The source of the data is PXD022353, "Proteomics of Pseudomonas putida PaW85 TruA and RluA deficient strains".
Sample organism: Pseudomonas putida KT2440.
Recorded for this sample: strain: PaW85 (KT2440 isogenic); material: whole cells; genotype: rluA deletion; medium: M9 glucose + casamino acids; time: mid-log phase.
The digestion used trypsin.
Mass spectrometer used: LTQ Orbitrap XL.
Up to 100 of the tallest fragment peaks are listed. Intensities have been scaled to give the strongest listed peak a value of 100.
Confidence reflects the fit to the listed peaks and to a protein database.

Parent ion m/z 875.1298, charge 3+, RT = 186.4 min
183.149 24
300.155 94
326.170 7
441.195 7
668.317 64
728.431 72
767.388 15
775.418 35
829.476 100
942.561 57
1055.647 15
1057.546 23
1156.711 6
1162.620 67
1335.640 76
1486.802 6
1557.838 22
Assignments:
728.431 y6
829.476 y7 +T
942.561 y8 +I
1055.647 y9 +L
1486.802 y13
1557.838 y14 +A
1057.546 y19(2+)
1162.620 y21(2+) +PI
775.418 y21(3+)
300.155 b3 +ADL
326.170 int(DLP)
441.195 int(PIDD)
Sequence: ADLPIDDLNVASNETLITPDQLKK 90%
Monoisotopic mass: 2622.3752 Da
Precursor mass error: -2.9 ppm
Backbone bonds with an ion: 8 of 23
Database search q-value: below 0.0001
Species: Pseudomonas putida
Neutral mass: 2622.368 Da